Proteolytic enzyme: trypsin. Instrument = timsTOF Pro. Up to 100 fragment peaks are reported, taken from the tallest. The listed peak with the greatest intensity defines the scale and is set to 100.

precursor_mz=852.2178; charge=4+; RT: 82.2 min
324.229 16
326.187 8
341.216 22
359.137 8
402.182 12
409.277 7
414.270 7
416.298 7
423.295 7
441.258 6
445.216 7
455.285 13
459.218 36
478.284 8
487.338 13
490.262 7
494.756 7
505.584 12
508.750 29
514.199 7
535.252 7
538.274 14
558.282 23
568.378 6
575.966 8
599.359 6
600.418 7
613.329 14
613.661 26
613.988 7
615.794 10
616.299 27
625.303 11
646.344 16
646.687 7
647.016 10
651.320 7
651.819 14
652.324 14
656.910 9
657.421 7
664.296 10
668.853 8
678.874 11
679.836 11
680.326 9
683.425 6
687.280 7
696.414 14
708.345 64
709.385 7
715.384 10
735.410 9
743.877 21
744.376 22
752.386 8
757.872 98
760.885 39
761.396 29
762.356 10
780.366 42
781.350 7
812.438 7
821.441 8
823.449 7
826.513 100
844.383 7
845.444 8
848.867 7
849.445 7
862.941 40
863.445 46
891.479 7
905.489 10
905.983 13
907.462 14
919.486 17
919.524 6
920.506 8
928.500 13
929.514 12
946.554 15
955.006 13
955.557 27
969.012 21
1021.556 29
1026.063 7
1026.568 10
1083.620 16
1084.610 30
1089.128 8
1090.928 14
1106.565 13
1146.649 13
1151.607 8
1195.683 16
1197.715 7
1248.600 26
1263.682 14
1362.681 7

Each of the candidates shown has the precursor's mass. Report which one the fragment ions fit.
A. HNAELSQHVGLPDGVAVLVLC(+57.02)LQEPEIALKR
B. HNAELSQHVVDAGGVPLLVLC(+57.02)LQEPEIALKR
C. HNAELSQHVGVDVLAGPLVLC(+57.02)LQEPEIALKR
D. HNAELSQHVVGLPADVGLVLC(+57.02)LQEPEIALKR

Option B. Ion types: b and y; matched: 18 for A, 26 for B, 18 for C and 20 for D.

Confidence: near certain
What each peak is: {"y3": 416.298, "y4": 487.338, "y5": 600.418, "y7": 826.513, "y8": 955.557, "y8^2": 478.284, "y9": 1083.620, "y11^2": 678.874, "y12^2": 735.410, "y16^2": 946.554, "y22^2": 1195.683, "b7": 780.366, "b8^2": 459.218, "b9^2": 508.750, "b10^2": 558.282, "b11^2": 615.794, "b12^2": 651.320, "b13^2": 679.836, "b14^2": 708.345, "b15^2": 757.872, "b15^3": 505.584, "b17^2": 862.941, "b18^2": 919.486, "b18^3": 613.329, "b19^2": 969.012, "b19^3": 646.344, "b7-H2O": 762.356, "internal-PLL": 324.229, "internal-C(+57.02)LQ": 402.182, "internal-VPLL": 423.295, "internal-PLLVLC(+57.02)": 696.414, "b18^3+i": 613.661, "b17^2+i": 863.445}
Probably co-isolated: LLNLPC(+57.02)TLLEC(+57.02)DLK/2 at m/z 851.45, with y4 535.252, y5 664.296, b7 812.438, y10 1248.600